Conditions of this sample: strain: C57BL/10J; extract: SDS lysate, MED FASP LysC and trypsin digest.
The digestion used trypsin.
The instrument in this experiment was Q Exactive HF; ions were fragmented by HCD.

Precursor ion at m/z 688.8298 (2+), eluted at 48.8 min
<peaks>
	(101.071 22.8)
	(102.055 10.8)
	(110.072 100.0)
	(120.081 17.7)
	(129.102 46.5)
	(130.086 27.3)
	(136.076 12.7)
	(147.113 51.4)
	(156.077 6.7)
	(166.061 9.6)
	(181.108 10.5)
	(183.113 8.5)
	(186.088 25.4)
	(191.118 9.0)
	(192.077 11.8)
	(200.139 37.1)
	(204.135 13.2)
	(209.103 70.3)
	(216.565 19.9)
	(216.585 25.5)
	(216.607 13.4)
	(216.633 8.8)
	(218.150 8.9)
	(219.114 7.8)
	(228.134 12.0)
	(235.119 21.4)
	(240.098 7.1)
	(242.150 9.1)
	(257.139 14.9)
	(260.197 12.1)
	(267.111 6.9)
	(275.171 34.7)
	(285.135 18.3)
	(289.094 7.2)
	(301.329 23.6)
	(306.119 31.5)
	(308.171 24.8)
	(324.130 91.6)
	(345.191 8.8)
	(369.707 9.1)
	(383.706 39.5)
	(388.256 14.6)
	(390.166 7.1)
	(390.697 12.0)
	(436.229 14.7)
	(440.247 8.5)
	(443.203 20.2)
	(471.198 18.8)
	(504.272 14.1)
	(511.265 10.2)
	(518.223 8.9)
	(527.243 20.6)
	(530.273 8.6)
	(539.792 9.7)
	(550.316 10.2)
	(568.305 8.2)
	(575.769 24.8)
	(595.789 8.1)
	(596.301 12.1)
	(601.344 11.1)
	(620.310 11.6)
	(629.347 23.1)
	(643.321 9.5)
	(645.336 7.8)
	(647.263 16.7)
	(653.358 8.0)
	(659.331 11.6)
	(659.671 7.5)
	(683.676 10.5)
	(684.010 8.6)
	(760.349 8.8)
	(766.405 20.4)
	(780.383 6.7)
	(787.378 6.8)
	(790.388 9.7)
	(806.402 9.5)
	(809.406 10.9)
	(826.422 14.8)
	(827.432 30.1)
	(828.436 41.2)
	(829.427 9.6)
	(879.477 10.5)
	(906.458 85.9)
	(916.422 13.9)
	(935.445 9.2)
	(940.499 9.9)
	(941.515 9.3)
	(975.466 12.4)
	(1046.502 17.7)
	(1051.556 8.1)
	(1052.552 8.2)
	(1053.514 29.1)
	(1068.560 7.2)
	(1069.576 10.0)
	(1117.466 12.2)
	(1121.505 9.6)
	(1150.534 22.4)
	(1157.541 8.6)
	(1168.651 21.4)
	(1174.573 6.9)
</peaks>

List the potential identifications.
GEHFPYEQEIK
Chance of being right: 0.99

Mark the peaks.
imm. Q 101.071
imm. E 102.055
imm. H 110.072
imm. F 120.081
y1-H2O 129.102
y1-NH3 130.086
imm. Y 136.076
y1 147.113
y2 260.197
b3-H2O 306.119
b3 324.130
int PYE 390.166
a4 443.203
b4 471.198
int PYEQ 518.223
y9++ 595.789
int PYEQE 647.263
int PYEQEI 760.349
y6 809.406
y7 906.458
y8 1053.514
b9 1117.466

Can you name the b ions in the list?
b3, b4 and b9.

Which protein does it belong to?
Ryanodine receptor 2 (Ryr2, E9Q401), residues 2950 to 2960.

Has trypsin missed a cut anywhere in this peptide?
No missed sites.